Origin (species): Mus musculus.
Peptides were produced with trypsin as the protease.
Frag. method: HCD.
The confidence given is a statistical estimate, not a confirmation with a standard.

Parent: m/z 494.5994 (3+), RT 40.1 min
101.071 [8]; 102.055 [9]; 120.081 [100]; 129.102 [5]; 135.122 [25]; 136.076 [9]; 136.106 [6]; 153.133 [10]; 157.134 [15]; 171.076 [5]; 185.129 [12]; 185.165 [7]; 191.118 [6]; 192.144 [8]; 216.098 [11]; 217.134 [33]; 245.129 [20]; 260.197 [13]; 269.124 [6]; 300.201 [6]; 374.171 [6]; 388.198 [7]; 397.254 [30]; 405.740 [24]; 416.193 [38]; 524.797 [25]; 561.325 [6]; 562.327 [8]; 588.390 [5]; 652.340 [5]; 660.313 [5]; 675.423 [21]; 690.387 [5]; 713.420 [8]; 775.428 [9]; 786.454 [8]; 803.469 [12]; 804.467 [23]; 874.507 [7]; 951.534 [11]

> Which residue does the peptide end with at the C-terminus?
K, lysine.

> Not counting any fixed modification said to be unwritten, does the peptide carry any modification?
Yes, as follows: a heavy SILAC label on K10 and a heavy SILAC label on K13.

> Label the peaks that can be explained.
| m/z | ion |
|---|---|
| 153.133 | y1 +K(+6.02) |
| 300.201 | y2 +F |
| 397.254 | y3 +P |
| 588.390 | y5 +GK(+6.02) |
| 675.423 | y6 +S |
| 804.467 | y7 +E |
| 951.534 | y8 +F |
| 524.797 | y9 2+ +P |
| 216.098 | b2 +QS |
| 135.122 | y1-H2O |
| 136.106 | y1-NH3 |
| 786.454 | y7-H2O |
| 269.124 | b3-H2O |
| 416.193 | b4-H2O |
| 660.313 | b6-H2O |
| 101.071 | a1 |
| 192.144 | int. GK(+6.02) |
| 217.134 | int. FP-CO |
| 245.129 | int. FP |
| 374.171 | int. PFE |
| 652.340 | int. PFESGK(+6.02) |
| 102.055 | immonium E |
| 120.081 | immonium F |

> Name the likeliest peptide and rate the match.
QSAFPFESGK(+6.02)PFK(+6.02), probability 0.99

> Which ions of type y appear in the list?
y1, y2, y3, y5, y6, y7, y8 and y9.

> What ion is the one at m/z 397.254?
m/z 397.254 represents y3, namely the last 3 residues (PFK), charge 1+.

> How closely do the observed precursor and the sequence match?
Using the theoretical m/z of 494.5991, one obtains an error of +0.7 ppm.